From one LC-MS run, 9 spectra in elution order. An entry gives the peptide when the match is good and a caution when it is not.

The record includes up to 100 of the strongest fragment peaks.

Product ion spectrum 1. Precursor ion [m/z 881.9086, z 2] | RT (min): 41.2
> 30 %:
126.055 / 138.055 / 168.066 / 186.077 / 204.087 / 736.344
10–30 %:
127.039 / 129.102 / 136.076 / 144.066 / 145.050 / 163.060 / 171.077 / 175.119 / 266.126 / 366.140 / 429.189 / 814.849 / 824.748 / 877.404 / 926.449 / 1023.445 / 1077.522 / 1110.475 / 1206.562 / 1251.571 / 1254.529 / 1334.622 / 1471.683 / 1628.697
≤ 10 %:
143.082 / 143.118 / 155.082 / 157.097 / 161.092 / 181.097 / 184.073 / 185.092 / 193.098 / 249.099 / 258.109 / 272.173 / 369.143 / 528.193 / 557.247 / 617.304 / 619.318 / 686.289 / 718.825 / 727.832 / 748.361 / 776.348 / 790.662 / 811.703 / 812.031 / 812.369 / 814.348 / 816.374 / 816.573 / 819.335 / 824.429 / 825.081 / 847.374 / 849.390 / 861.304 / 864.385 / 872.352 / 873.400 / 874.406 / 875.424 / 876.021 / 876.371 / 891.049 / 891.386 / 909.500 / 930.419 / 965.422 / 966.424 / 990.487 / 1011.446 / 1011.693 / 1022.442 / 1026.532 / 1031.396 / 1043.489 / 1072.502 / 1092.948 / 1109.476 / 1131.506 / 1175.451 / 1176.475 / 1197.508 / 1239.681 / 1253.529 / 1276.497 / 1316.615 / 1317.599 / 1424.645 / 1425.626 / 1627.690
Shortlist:
#1 YQHQESIEEQTSQR (prob. 99%)
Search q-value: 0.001
Source protein: KETTIN (Bmkettin, Q8T103)
Measured neutral mass: 1761.803 Da
Ion assignments:
  736.344 y(12)^2
  1206.562 y(10)
  1334.622 y(11)
  136.076 imm Y
  1077.522 y(9)
  175.119 y(1)
  429.189 b(3)
  877.404 y(7)
  1471.683 y(12)
  873.400 precursor-17^2
  748.361 y(6)
  1317.599 y(11)-17
  990.487 y(8)
  619.318 y(5)
  557.247 b(4)
  686.289 b(5)
  727.832 y(12)-17^2
  1316.615 y(11)-18

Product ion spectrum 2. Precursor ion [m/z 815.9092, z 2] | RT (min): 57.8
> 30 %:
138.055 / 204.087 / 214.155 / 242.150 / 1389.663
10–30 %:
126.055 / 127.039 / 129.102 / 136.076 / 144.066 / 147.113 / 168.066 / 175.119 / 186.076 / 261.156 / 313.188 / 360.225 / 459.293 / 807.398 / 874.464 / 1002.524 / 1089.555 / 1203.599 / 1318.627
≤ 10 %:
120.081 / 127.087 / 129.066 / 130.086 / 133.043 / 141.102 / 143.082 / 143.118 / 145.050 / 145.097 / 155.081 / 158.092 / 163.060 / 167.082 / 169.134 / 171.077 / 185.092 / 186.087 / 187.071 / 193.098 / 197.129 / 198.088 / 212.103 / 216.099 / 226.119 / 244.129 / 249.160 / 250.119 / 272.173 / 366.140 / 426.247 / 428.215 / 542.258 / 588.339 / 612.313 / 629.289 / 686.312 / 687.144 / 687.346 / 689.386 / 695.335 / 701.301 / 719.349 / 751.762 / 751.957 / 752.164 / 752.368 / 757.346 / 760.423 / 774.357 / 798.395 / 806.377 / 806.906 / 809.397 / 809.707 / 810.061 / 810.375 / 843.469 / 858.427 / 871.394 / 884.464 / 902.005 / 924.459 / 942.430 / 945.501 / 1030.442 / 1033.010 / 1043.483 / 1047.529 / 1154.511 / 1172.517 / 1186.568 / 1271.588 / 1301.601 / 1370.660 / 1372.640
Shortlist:
#1 [Carbamidomethyl]-ALADNSGANATEVVNK (prob. 55%)
Measured neutral mass: 1629.804 Da
Ion assignments:
  214.155 a(2)
  1389.663 y(14)
  242.150 b(2)
  129.102 y(1)-18
  261.156 y(2)
  1002.524 y(10)
  1318.627 y(13)
  360.225 y(3)
  807.398 precursor-17^2
  1089.555 y(11)
  147.113 y(1)
  1203.599 y(12)
  874.464 y(8)
  313.188 b(3)
  459.293 y(4)
  806.906 precursor-18^2
  428.215 b(4)
  629.289 b(6)
  689.386 y(6)
  1372.640 y(14)-17
  945.501 y(9)
  760.423 y(7)
  130.086 y(1)-17
  695.335 y(14)^2
  588.339 y(5)
  1271.588 b(13)
  1370.660 b(14)
  942.430 b(10)
  244.129 y(2)-17
  1301.601 y(13)-17
  757.346 b(8)
  186.087 internal AN
  542.258 b(5)
  1172.517 b(12)
  129.066 b(1)
  158.092 internal AN-28
  871.394 b(9)
  198.088 internal SGA-18
  1043.483 b(11)
  686.312 b(7)
  187.071 internal AD
  1186.568 y(12)-17
  216.099 internal SGA
  1154.511 b(12)-18

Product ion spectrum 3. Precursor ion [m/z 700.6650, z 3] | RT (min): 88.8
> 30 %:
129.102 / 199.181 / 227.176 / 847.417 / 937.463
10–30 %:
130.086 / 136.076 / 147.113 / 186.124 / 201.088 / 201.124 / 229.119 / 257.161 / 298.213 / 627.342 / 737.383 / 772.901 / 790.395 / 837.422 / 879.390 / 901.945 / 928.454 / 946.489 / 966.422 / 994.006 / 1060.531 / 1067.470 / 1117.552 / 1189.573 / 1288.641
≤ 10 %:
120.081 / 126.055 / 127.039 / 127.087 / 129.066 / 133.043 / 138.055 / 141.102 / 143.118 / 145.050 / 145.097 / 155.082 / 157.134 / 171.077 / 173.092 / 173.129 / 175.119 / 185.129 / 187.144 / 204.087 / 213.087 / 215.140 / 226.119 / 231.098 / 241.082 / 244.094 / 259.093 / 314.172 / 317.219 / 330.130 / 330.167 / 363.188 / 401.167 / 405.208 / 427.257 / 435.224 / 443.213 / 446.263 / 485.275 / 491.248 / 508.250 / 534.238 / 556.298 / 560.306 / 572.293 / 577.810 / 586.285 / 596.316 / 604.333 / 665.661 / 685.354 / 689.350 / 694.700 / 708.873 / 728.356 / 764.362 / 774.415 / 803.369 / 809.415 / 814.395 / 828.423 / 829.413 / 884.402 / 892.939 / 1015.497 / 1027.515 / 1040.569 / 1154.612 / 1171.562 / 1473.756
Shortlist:
#1 VETLESSSSITSDC[Carbamidomethyl]IQSEK (prob. 90%)
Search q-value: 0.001
Measured neutral mass: 2098.973 Da
Ion assignments:
  129.102 y(1)-18
  1067.470 y(9)
  147.113 y(1)
  966.422 y(8)
  201.124 a(2)
  229.119 b(2)
  130.086 y(1)-17
  879.390 y(7)
  173.092 y(3)-18^2
  363.188 y(3)
  764.362 y(6)
  491.248 y(4)
  534.238 y(9)^2
  330.167 b(3)
  133.043 imm C(cam)
  572.293 b(5)
  604.333 y(5)
  1015.497 b(10)-18

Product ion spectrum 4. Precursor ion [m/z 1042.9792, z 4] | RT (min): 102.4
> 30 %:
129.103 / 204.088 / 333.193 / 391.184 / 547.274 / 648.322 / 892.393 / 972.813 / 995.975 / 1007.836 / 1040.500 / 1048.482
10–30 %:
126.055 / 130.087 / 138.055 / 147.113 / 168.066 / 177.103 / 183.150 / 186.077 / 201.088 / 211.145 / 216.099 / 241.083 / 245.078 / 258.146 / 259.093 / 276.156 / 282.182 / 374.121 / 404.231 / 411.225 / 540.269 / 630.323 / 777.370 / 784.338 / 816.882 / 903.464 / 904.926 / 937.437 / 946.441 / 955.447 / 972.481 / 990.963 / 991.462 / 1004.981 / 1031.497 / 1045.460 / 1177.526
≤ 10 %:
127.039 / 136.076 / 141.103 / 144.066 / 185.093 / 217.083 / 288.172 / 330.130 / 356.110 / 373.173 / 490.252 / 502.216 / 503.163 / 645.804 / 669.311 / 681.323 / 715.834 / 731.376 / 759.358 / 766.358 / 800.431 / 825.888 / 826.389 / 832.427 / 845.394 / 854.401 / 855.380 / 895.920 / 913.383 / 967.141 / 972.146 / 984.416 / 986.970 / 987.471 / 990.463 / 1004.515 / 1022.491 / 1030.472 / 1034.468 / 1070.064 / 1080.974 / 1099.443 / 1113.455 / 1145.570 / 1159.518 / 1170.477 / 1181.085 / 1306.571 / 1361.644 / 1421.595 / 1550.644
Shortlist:
#1 FK[Carbamidomethyl]APETTATGNDASTTGTTVAPIAEEEDEEGVDETGVDEK (prob. 35%)
#2 [Carbamidomethyl]-FKAPETTATGNDASTTGTTVAPIAEEEDEEGVDETGVDEK (prob. 20%)
Same sequence; the site is what is uncertain.
Measured neutral mass: 4167.888 Da
Ion assignments, assuming the first:
  892.393 y(8)
  1048.482 y(10)
  391.184 y(3)
  547.274 y(5)
  1040.500 b(21)^2
  648.322 y(6)
  333.193 b(2)
  995.975 b(20)-18^2
  129.103 y(1)-18
  276.156 y(2)
  991.462 y(9)
  147.113 y(1)
  1177.526 y(11)
  946.441 b(19)-18^2
  404.231 b(3)
  245.078 internal ED
  777.370 y(7)
  1004.981 b(20)^2
  183.150 internal PI-28
  282.182 internal API
  258.146 y(2)-18
  411.225 internal PIAE
  259.093 internal EE
  1031.497 b(21)-18^2
  130.087 y(1)-17
  903.464 b(8)
  241.083 internal EE-18
  374.121 internal EED
  211.145 internal PI
  816.882 b(16)-18^2
  630.323 b(5)
  201.088 internal AE
  1045.460 y(19)^2
  955.447 b(19)^2
  904.926 b(18)^2
  540.269 internal PIAEE
  1004.515 b(9)
  1421.595 y(13)
  645.804 b(12)^2
  490.252 y(4)
  669.311 internal PIAEEE
  1145.570 b(23)^2
  1361.644 b(13)
  356.110 internal EED-18
  681.323 b(13)^2
  1306.571 y(12)
  832.427 b(7)
  766.358 b(15)-18^2
  1030.472 y(10)-18
  373.173 y(3)-18
  895.920 b(18)-18^2
  1159.518 y(11)-18
  759.358 y(7)-18
  826.389 b(16)^2 13C
  845.394 b(17)-18^2
  217.083 internal ED-28
  503.163 internal EEED
  1181.085 b(24)^2
  1080.974 y(20)^2
  825.888 b(16)^2
  1550.644 y(14)
  854.401 b(17)^2
  731.376 b(6)
  330.130 internal AEE
  715.834 b(14)-18^2

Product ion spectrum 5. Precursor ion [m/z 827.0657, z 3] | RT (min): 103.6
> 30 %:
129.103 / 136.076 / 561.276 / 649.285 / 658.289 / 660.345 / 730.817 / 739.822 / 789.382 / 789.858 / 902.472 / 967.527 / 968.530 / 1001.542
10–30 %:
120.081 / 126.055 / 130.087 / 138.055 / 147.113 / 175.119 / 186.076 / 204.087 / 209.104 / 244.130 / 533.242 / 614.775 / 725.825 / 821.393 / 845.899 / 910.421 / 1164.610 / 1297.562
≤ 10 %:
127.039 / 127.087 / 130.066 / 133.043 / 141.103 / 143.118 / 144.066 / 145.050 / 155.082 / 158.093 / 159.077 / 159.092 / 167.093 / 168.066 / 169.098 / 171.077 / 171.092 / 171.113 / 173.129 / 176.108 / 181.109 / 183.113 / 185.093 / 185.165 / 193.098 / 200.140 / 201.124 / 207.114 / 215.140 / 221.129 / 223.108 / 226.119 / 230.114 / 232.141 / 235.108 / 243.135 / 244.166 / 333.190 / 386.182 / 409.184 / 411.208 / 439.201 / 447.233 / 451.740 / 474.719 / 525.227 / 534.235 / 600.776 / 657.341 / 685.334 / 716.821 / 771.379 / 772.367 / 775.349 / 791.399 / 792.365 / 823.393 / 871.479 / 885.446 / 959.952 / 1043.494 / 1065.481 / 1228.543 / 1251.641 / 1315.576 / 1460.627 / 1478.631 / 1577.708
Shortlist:
#1 FTHLQH[Carbamidomethyl]EDYSYVIEVNNTGR (prob. 65%)
Measured neutral mass: 2478.175 Da
Ion assignments:
  902.472 y(8)
  789.382 y(7)
  136.076 imm Y
  660.345 y(6)
  649.285 b(10)-18^2
  658.289 b(10)^2
  1001.542 y(9)
  739.822 b(11)^2
  561.276 y(5)
  730.817 b(11)-18^2
  120.081 imm F
  175.119 y(1)
  910.421 b(14)^2
  533.242 b(8)^2
  845.899 b(13)^2
  614.775 b(9)^2
  1297.562 b(10)-18
  1164.610 y(10)
  1315.576 b(10)
  1251.641 y(11)
  447.233 y(4)
  243.135 internal IE
  1065.481 b(8)
  215.140 internal IE-28
  959.952 b(15)^2
  1478.631 b(11)
  1577.708 b(12)
  232.141 y(2)
  772.367 y(7)-17
  771.379 y(7)-18
  885.446 y(8)-17
  386.182 b(3)
  158.093 y(1)-17
  1228.543 b(9)
  1460.627 b(11)-18
  221.129 a(2)
  333.190 y(3)
  451.740 y(8)^2
  159.077 internal TG
  411.208 b(6)^2

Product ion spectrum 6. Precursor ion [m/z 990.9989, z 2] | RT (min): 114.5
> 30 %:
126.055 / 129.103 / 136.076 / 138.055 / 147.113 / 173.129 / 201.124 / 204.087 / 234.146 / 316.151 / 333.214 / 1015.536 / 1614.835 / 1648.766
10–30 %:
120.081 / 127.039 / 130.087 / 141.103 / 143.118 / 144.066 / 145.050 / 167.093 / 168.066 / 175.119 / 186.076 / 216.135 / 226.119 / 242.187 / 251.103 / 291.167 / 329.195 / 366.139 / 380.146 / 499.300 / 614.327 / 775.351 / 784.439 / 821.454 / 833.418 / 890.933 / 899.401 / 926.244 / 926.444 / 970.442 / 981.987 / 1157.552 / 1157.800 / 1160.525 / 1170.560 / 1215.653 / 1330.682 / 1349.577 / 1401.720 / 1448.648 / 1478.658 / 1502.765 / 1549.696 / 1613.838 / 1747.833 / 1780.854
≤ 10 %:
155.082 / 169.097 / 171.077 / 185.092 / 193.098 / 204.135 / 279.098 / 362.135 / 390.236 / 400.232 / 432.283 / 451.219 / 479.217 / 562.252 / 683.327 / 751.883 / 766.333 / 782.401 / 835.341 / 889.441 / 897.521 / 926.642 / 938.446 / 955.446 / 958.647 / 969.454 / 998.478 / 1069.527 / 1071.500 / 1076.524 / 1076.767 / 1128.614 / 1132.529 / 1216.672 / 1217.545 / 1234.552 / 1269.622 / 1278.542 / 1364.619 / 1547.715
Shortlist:
#1 TVDYTADSLH[Carbamidomethyl]GFNAVVSK (prob. 90%)
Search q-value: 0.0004
Source protein: Putative cuticle protein (BmorCPR127, C0H6W9)
Measured neutral mass: 1979.983 Da
Ion assignments:
  173.129 a(2)
  234.146 y(2)
  316.151 b(3)
  129.103 y(1)-18
  136.076 imm Y
  201.124 b(2)
  147.113 y(1)
  333.214 y(3)
  1015.536 y(9)
  1648.766 b(15)
  821.454 y(8)
  130.087 y(1)-17
  1549.696 b(14)
  1401.720 y(13)
  1502.765 y(14)
  1330.682 y(12)
  1215.653 y(11)
  890.933 y(16)^2
  120.081 imm F
  1160.525 b(10)
  1747.833 b(16)
  833.418 y(15)^2
  981.987 precursor-18^2
  251.103 internal DY-28
  216.135 y(2)-18
  775.351 b(14)^2
  1780.854 y(16)
  1478.658 b(13)
  380.146 internal DYT
  766.333 b(7)
  1217.545 b(11)
  362.135 internal DYT-18
  1364.619 b(12)
  451.219 a(4)
  432.283 y(4)
  751.883 y(14)^2
  1132.529 a(10)
  1128.614 y(10)
  279.098 internal DY
  562.252 b(5)-18
  479.217 b(4)

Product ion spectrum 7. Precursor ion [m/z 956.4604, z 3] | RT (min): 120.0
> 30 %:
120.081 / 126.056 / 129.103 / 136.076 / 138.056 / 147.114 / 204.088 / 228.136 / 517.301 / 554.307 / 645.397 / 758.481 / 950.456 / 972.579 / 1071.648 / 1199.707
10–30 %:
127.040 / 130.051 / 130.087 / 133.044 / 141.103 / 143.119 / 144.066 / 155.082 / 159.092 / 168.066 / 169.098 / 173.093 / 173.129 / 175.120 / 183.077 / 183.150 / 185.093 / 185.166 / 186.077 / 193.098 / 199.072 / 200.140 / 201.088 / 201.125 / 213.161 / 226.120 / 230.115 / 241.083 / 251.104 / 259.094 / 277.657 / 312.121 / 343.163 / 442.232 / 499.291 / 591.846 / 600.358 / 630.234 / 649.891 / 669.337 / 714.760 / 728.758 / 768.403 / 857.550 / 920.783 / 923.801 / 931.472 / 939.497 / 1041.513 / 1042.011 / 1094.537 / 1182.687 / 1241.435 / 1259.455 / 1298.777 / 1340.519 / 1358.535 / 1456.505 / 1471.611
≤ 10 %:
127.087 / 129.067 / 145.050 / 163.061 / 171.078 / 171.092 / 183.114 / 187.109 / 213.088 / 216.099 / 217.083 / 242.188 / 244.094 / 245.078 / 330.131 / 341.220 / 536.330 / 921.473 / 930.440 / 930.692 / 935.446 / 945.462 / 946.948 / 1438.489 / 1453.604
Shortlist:
#1 EAEEEDDDKS[Phospho]EVIVQVDVLKPSSVK (prob. 85%)
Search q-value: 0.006
Measured neutral mass: 2866.359 Da
Ion assignments:
  129.103 y(1)-18
  950.456 precursor-18^3
  517.301 y(5)
  972.579 y(9)
  1071.648 y(10)
  147.114 y(1)
  1199.707 y(11)
  645.397 y(6)
  758.481 y(7)
  130.087 y(1)-17
  1298.777 y(12)
  173.093 a(2)
  201.088 b(2)
  1456.505 b(12)
  857.550 y(8)
  183.077 b(2)-18
  649.891 y(12)^2
  923.801 precursor-98^3
  1182.687 y(11)-17
  1259.455 b(11)-98
  442.232 internal VQVD
  600.358 y(11)^2
  630.234 b(11)-98^2
  1358.535 b(12)-98
  591.846 y(11)-17^2
  312.121 b(3)-18
  343.163 internal QVD
  499.291 y(5)-18
  1471.611 b(13)-98
  728.758 b(12)^2
  330.131 b(3)
  536.330 y(10)^2
  1438.489 b(12)-18
  341.220 internal IVQ

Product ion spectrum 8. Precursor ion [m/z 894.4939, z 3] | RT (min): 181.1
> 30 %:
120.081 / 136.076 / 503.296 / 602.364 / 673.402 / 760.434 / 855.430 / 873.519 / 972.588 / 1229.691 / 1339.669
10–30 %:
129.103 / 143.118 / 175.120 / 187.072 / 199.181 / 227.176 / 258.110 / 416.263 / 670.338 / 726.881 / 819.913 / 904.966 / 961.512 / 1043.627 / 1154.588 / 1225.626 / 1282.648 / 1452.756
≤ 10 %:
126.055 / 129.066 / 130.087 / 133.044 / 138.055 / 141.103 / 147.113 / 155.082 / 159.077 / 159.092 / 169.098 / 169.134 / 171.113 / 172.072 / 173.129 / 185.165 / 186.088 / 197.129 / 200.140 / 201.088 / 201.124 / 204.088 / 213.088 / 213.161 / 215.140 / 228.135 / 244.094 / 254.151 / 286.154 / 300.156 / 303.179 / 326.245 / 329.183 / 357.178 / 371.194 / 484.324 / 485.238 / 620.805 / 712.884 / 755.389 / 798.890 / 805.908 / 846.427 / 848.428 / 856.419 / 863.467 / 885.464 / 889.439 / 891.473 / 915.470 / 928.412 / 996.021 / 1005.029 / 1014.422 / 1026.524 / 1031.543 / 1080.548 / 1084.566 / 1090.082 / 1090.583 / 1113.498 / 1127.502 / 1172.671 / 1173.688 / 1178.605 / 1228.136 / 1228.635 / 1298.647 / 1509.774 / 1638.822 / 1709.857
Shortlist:
#1 ILVVEDH[Carbamidomethyl]YQAGGIGEAVLSAVSLQR (prob. 55%)
#2 ILVVED[Carbamidomethyl]HYQAGGIGEAVLSAVSLQR (prob. 10%)
#3 ILVVE[Carbamidomethyl]DHYQAGGIGEAVLSAVSLQR (prob. 5%)
Same sequence; the site is what is uncertain.
Measured neutral mass: 2680.460 Da
Ion assignments, assuming the first:
  760.434 y(7)
  873.519 y(8)
  136.076 imm Y
  673.402 y(6)
  1339.669 b(12)
  972.588 y(9)
  503.296 y(4)
  602.364 y(5)
  855.430 b(16)^2
  1229.691 y(12)
  227.176 b(2)
  904.966 b(17)^2
  175.120 y(1)
  1043.627 y(10)
  199.181 a(2)
  1452.756 b(13)
  670.338 b(12)^2
  1154.588 b(9)
  819.913 b(15)^2
  1225.626 b(10)
  258.110 internal GEA
  143.118 internal GI-28
  416.263 y(3)
  187.072 internal GE
  961.512 b(18)^2
  1282.648 b(11)
  726.881 b(13)^2
  1228.635 y(23)^2 13C
  303.179 y(2)
  326.245 b(3)
  1172.671 y(11)
  201.124 internal LS
  171.113 internal GI
  755.389 b(14)^2
  1026.524 b(8)
  1031.543 b(20)-18^2
  185.165 internal LV-28
  1090.583 b(21)^2 13C
  357.178 internal GIGE
  201.088 internal EA
  228.135 internal GGI
  846.427 b(16)-18^2
  159.077 internal SA
  1005.029 b(19)^2
  1709.857 b(16)
  213.161 internal LV
  1638.822 b(15)
  173.129 internal LS-28
  1228.136 y(23)^2
  863.467 b(7)
  1509.774 b(14)
  996.021 b(19)-18^2
  300.156 internal IGE
  329.183 internal SLQ
  129.066 internal AG
  1090.082 b(21)^2
  186.088 internal AGG
  286.154 y(2)-17
  371.194 internal IGEA
  1178.605 y(22)^2

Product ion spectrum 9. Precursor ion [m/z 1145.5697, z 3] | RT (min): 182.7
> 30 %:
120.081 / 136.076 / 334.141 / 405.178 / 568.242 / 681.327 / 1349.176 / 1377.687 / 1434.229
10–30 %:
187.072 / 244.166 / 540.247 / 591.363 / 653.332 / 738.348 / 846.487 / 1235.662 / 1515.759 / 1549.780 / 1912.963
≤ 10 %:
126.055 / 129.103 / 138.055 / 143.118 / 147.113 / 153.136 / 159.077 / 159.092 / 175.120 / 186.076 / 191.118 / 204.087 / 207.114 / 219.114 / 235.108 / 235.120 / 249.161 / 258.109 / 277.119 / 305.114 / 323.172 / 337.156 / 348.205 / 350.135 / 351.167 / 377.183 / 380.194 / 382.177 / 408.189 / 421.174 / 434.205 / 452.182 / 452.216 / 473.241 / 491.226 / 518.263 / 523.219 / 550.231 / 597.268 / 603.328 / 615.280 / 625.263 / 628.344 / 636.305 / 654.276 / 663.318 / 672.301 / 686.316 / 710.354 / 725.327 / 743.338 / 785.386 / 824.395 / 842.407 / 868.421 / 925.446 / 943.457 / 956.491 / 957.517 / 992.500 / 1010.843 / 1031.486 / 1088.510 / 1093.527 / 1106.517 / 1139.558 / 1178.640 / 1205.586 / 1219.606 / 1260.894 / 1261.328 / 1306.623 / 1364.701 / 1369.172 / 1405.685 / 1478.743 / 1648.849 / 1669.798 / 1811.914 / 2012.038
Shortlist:
#1 GEFAYIGPDGVT[Dehydrated]YAVTYVANEGGFQPSAPHIPK (prob. 75%)
#2 GEFAYIGPD[Dehydrated]GVTYAVTYVANEGGFQPSAPHIPK (prob. 10%)
Same sequence; the site is what is uncertain.
Source protein: LCP18 (692371, O96052)
Measured neutral mass: 3433.687 Da
Ion assignments, assuming the first:
  1377.687 y(27)^2
  120.081 imm F
  1349.176 y(26)^2
  136.076 imm Y
  334.141 b(3)
  681.327 b(6)
  1434.229 y(28)^2
  568.242 b(5)
  405.178 b(4)
  846.487 y(8)
  738.348 b(7)
  591.363 y(5)
  1549.780 y(15)
  540.247 a(5)
  1515.759 y(29)^2
  244.166 y(2)
  653.332 a(6)
  187.072 b(2)
  1235.662 y(12)
  1912.963 y(18)
  235.120 internal PH
  1648.849 y(16)
  382.177 internal FAY
  1478.743 y(14)
  603.328 internal PSAPHI
  219.114 internal FA
  377.183 a(4)
  129.103 y(1)-18
  1811.914 y(17)
  207.114 internal AY-28
  348.205 internal PHI
  159.077 a(2)
  1364.701 y(13)
  663.318 b(6)-18
  235.108 internal AY
  147.113 y(1)
  710.354 a(7)
  957.517 y(9)-17
  277.119 internal EF
  191.118 internal FA-28
  615.280 internal PDGVT[Dehydrated]Y
  1088.510 b(11)-18
  2012.038 y(19)
  550.231 b(5)-18
  1139.558 precursor-18^3
  1369.172 y(27)-17^2
  1106.517 b(11)
  1178.640 y(11)
  452.216 internal PDGVT[Dehydrated]

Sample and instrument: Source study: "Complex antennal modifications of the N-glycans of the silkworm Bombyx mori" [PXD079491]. Species sampled: Bombyx mori. The study characterises the N-glycome and N-glycoproteome of the silkworm Bombyx mori larvae and pupae, including virus-susceptible and virus-resistant strains, and finds glucuronylated and phosphorylcholine-modified glycans. The deposited run is a HILIC-enriched tryptic glycopeptide sample used to identify which proteins carry these glycans. Digestion: trypsin. Mass spectrometer Q Exactive HF, fragmentation HCD.